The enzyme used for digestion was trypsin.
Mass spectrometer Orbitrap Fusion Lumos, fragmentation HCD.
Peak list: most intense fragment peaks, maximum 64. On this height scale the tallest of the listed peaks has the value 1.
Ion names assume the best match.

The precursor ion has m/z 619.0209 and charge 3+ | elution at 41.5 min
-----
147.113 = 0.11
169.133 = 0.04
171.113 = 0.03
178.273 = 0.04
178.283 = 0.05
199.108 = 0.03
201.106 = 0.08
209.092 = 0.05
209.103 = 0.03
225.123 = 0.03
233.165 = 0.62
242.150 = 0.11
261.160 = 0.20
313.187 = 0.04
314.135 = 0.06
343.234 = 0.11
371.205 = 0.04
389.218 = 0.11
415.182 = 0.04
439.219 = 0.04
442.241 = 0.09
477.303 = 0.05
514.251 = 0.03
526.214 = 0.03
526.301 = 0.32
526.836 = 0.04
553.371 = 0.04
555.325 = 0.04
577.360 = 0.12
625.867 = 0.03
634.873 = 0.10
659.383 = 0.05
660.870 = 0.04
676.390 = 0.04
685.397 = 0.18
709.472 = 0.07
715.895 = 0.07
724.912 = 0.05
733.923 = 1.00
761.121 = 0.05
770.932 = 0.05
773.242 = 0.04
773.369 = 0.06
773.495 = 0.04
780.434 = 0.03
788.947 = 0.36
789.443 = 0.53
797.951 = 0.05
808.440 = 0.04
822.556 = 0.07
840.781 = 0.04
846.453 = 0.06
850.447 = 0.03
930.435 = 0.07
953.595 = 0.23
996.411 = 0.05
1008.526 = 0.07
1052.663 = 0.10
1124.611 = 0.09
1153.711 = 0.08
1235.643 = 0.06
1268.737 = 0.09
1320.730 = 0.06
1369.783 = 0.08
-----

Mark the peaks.
| m/z | ion |
|---|---|
| 147.11 | y1 |
| 343.23 | y3 |
| 553.37 | y5 |
| 709.47 | y6 |
| 822.56 | y7 |
| 953.60 | y8 |
| 477.30 | y8^2 |
| 1052.66 | y9 |
| 526.84 | y9^2 |
| 1153.71 | y10 |
| 577.36 | y10^2 |
| 1268.74 | y11 |
| 634.87 | y11^2 |
| 1369.78 | y12 |
| 685.40 | y12^2 |
| 733.92 | y13^2 |
| 797.95 | y14^2 |
| 261.16 | b2 |
| 389.22 | b3 |
| 625.87 | y11-18^2 |
| 676.39 | y12-18^2 |
| 724.91 | y13-18^2 |
| 788.95 | y14-18^2 |
| 789.44 | y14-17^2 |
| 371.21 | b3-18 |
| 233.17 | a2 |
| 171.11 | internal-PT-28 |
| 199.11 | internal-PT |
| 242.15 | internal-IQ |
| 314.14 | internal-PTD |
| 415.18 | internal-PTDT |
| 514.25 | internal-PTDTV |

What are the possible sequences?
FIQPTDTVMIRPLPVK - confident

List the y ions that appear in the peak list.
y1, y3, y5, y6, y7, y8, y9, y10, y11, y12, y13 and y14.